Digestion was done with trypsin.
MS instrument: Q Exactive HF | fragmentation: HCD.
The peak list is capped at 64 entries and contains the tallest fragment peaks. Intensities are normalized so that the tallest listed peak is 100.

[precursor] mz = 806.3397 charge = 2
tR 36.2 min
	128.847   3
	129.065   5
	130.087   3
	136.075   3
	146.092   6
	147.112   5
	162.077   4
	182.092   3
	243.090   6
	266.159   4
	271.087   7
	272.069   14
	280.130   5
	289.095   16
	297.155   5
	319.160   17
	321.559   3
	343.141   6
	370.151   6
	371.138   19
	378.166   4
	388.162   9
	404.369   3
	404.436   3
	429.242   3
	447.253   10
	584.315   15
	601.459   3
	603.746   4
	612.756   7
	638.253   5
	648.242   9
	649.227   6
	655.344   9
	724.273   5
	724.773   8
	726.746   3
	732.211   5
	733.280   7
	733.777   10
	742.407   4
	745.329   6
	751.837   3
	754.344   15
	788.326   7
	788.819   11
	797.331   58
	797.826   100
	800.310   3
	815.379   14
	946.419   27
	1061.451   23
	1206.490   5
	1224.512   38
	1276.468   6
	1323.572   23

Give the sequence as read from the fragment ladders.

Precursor at m/z 806.3397 and 2+, hence neutral mass 1610.665 Da.

y ions in order from the C-terminus, measured from water plus a proton (19.018):
y1 147.112: +128.094 = K
y3 319.160: +172.048 = possibly D + G
y4 447.253: +128.093 = K
y5 584.315: +137.062 = H
y6 655.344: +71.029 = A
y7 815.379: +160.035 = C(+57.02)
y8 946.419: +131.040 = M
y9 1061.451: +115.032 = D
y10 1224.512: +163.061 = Y
y11 1323.572: +99.060 = V
Step from the final y ion to the whole peptide (MH+): 288.10 = possibly C(+57.02) + Q

b ions read from the N-terminal end; the starting point is a proton (1.007):
b2 289.095: +288.088 = possibly C(+57.02) + Q
b3 388.162: +99.067 = V

Sequence with mass gaps: <288.088>VYDMC[Carbamidomethyl]AHK<172.048>K.

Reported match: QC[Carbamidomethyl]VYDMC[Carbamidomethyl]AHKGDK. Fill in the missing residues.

- QC[Carbamidomethyl]: calculated 288.089, observed 288.088
- GD: calculated 172.048, observed 172.048
Peptide mass: 1610.664 Da (calculated).

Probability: 99%
Fragment assignments: y_1-NH3 at 130.09 | immonium Y at 136.08 | y_1 at 147.11 | internal HK at 266.16 | b_2-H2O at 271.09 | b_2-NH3 at 272.07 | b_2 at 289.10 | y_3 at 319.16 | b_3-H2O at 370.15 | b_3-NH3 at 371.14 | internal VYD at 378.17 | b_3 at 388.16 | y_4-H2O at 429.24 | y_4 at 447.25 | y_5 at 584.32 | y_10-H2O^2 at 603.75 | y_10^2 at 612.76 | b_10-H2O^2 at 638.25 | b_5-H2O at 648.24 | b_5-NH3 at 649.23 | y_6 at 655.34 | b_12-H2O^2 at 724.27 | b_12-NH3^2 at 724.77 | b_12^2 at 733.28 | b_12^2+i at 733.78 | precursor-H2O^2 at 797.33 | precursor-NH3^2 at 797.83 | y_7 at 815.38 | y_8 at 946.42 | y_9 at 1061.45 | y_10-H2O at 1206.49 | y_10 at 1224.51 | b_10-NH3 at 1276.47 | y_11 at 1323.57